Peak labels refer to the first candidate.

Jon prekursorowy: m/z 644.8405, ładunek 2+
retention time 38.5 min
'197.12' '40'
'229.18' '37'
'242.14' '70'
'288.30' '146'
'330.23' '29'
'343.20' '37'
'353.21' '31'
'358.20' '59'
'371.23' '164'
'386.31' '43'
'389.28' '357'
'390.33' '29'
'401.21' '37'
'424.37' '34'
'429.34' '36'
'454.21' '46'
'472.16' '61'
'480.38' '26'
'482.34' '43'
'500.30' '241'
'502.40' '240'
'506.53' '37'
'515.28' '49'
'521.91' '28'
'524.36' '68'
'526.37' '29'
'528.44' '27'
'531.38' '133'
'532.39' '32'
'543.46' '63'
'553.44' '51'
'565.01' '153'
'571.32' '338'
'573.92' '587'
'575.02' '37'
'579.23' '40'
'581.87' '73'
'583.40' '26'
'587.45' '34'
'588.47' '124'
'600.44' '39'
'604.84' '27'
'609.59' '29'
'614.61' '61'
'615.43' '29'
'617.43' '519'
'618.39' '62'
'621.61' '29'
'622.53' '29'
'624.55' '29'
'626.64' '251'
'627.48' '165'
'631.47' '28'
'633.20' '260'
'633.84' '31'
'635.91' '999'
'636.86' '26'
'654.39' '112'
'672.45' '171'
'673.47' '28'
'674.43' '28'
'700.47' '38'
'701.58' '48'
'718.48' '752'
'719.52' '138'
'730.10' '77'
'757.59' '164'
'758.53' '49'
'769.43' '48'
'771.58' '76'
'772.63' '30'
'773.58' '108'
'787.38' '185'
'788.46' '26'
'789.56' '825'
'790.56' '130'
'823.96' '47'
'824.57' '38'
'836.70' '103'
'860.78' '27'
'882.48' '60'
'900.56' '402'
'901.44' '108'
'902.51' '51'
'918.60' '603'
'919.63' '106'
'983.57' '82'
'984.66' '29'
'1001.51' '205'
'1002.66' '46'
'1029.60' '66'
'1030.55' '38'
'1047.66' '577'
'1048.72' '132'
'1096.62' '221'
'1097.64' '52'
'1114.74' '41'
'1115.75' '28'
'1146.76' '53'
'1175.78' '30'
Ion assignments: 635.91 is parent-H2O++; 789.56 is y7; 718.48 is y6; 918.60 is y8; 573.92 is y10++; 1047.66 is y9; 617.43 is y5; 900.56 is b9; 389.28 is y3; 571.32 is b6; 500.30 is b5; 502.40 is y4; 1096.62 is b11-H2O; 1001.51 is b10; 787.38 is b8; 672.45 is b7; 371.23 is b4; 565.01 is y10-H2O++; 288.30 is y2; 719.52 is y6 M+1; 1048.72 is y9 M+1; 790.56 is y7 M+1; 654.39 is b7-H2O; 901.44 is b9 M+1; 919.63 is y8 M+1; 983.57 is b10-H2O; 771.58 is y7-H2O; 242.14 is b3; 1029.60 is y9-H2O; 618.39 is y5 M+1; 882.48 is b9-H2O; 1146.76 is y10; 1097.64 is b11-H2O M+1; 769.43 is b8-H2O; 1002.66 is b10 M+1; 482.34 is b5-H2O; 1114.74 is b11; 700.47 is y6-H2O; 343.20 is a4; 353.21 is b4-H2O; 772.63 is y7-H2O M+1; 984.66 is b10-H2O M+1; 390.33 is y3 M+1; 1115.75 is b11 M+1; 673.47 is b7 M+1; 788.46 is b8 M+1
Shortlist:
1. AAVEEATDLTIR | 0.99
Modified residues: none
Chemical formula: C54H93N15O21
Calculated mass: 1287.6670 Da
Error: -0.5 ppm
Matched intensity: 75%
Bond coverage: 10 of 11
Order not fixed by the main ion series: none

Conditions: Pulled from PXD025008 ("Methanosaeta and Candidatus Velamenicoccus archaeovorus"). Proteins were subjected to digestion with trypsin. Instrument and fragmentation method: LTQ Orbitrap Velos, CID. Expect fragment mass errors of up to 0.5 m/z.